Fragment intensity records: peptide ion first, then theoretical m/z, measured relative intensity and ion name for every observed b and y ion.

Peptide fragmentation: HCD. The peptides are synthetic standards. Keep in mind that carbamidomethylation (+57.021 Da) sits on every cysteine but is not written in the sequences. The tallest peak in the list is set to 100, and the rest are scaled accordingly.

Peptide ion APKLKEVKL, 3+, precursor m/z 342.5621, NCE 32
132.1019   42 = y(1); 169.0972   12 = b(2); 260.1969   100 = y(2);
297.1921   7 = b(3); 308.7050   6 = y(5)(2+); 359.2653   33 = y(3);
365.2471   11 = y(6)(2+); 410.2762   9 = b(4); 429.2946   39 = y(7)(2+);
477.8210   34 = y(8)(2+); 488.3079   26 = y(4); 616.4028   75 = y(5);
729.4869   59 = y(6); 857.5818   34 = y(7)

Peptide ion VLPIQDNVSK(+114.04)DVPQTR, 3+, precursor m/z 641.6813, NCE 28
175.1190   3 = y(1); 213.1598   18 = b(2); 251.1426   8 = y(4)(2+);
276.1666   2 = y(2); 404.2252   2 = y(3); 479.2592   6 = y(7)(2+);
501.2780   86 = y(4); 522.7753   10 = y(8)(2+); 572.3094   1 = y(9)(2+);
600.3464   16 = y(5); 629.3309   1 = y(10)(2+); 686.8444   3 = y(11)(2+);
715.3734   24 = y(6); 750.8737   15 = y(12)(2+); 807.4157   8 = y(13)(2+);
855.9421   100 = y(14)(2+); 912.4841   1 = y(15)(2+); 957.5112   5 = y(7);
1044.5432   14 = y(8); 1143.6117   3 = y(9); 1257.6545   3 = y(10);
1372.6815   5 = y(11); 1500.7401   2 = y(12)

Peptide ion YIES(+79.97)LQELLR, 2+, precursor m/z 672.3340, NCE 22
175.1190   37 = y(1); 277.1547   95 = b(2); 288.2030   41 = y(2);
401.2871   25 = y(3); 406.1973   34 = b(3); 530.3297   39 = y(4);
534.2603   44 = y(8)(2+); 590.8023   25 = y(9)(2+); 658.3882   67 = y(5);
686.2797   8 = b(5); 771.4723   14 = y(6); 814.3383   20 = b(6);
938.4707   46 = y(7); 943.3809   14 = b(7); 1056.4650   9 = b(8);
1067.5133   100 = y(8); 1169.5490   14 = b(9)

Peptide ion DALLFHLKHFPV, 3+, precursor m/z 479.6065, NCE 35
187.0713   20 = b(2); 215.1390   100 = y(2); 300.1554   6 = b(3);
362.2074   9 = y(3); 405.7291   2 = b(7)(2+); 413.2395   4 = b(4);
439.2558   15 = y(7)(2+); 499.2664   3 = y(4); 512.7900   15 = y(8)(2+);
569.3320   15 = y(9)(2+); 625.8740   8 = y(10)(2+); 627.3613   3 = y(5);
740.4454   4 = y(6); 810.4509   7 = b(7); 877.5043   3 = y(7);
1024.5728   1 = y(8)

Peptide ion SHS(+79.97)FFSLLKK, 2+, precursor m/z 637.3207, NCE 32
147.1128   38 = y(1); 225.0982   100 = b(2); 275.2078   32 = y(2);
388.2918   9 = y(3); 392.0966   8 = b(3); 501.3759   3 = y(4);
564.2679   6 = b(9)(2+); 593.8046   10 = y(9)(2+); 686.2334   9 = b(5);
735.4763   14 = y(6); 882.5447   30 = y(7); 886.3495   11 = b(7);
999.4335   11 = b(8); 1049.5431   22 = y(8)

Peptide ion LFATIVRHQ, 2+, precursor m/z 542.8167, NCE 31
147.0764   8 = y(1); 261.1598   54 = b(2); 284.1353   8 = y(2);
326.6981   3 = y(5)(2+); 332.1969   18 = b(3); 377.2219   13 = y(6)(2+);
412.7405   34 = y(7)(2+); 433.2445   10 = b(4); 440.2365   15 = y(3);
469.7822   2 = b(8)(2+); 486.2747   30 = y(8)(2+); 539.3049   40 = y(4);
652.3889   30 = y(5); 753.4366   56 = y(6); 801.4981   6 = b(7);
824.4737   100 = y(7); 938.5571   6 = b(8); 971.5421   11 = y(8)

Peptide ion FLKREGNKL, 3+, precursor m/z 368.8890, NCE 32
132.1019   60 = y(1); 260.1969   17 = y(2); 261.1598   15 = b(2);
366.2136   54 = b(6)(2+); 422.7536   100 = y(7)(2+); 479.2956   48 = y(8)(2+);
716.4050   48 = y(6); 731.4199   47 = b(6); 844.4999   20 = y(7);
845.4628   32 = b(7)

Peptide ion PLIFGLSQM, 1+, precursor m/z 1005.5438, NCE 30
211.1441   100 = b(2); 278.1169   14 = y(2); 324.2282   79 = b(3);
365.1489   16 = y(3); 471.2966   16 = b(4); 528.3181   71 = b(5);
641.4021   30 = b(6); 682.3229   26 = y(6); 728.4341   15 = b(7);
856.4927   9 = b(8)

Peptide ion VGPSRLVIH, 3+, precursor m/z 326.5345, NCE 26
156.0768   65 = y(1); 157.0972   10 = b(2); 269.1608   9 = y(2);
305.6872   2 = b(6)(2+); 362.7269   7 = y(6)(2+); 411.2532   40 = y(7)(2+);
439.7640   100 = y(8)(2+); 481.3133   1 = y(4); 610.3671   17 = b(6);
724.4464   18 = y(6)

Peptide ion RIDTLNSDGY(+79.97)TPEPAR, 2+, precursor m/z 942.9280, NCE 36
175.1190   44 = y(1); 270.1924   10 = b(2); 343.2088   100 = y(3);
385.2194   67 = b(3); 486.2671   7 = b(4); 569.3042   24 = y(5);
599.3511   7 = b(5); 670.3519   7 = y(6); 713.3940   13 = b(6);
800.4261   8 = b(7); 915.4531   71 = b(8); 970.4030   58 = y(8);
972.4745   9 = b(9); 1085.4299   4 = y(9); 1172.4619   11 = y(10);
1215.5042   3 = b(10); 1286.5049   7 = y(11); 1316.5519   7 = b(11);
1399.5890   3 = y(12); 1500.6366   11 = y(13); 1542.6472   16 = b(13)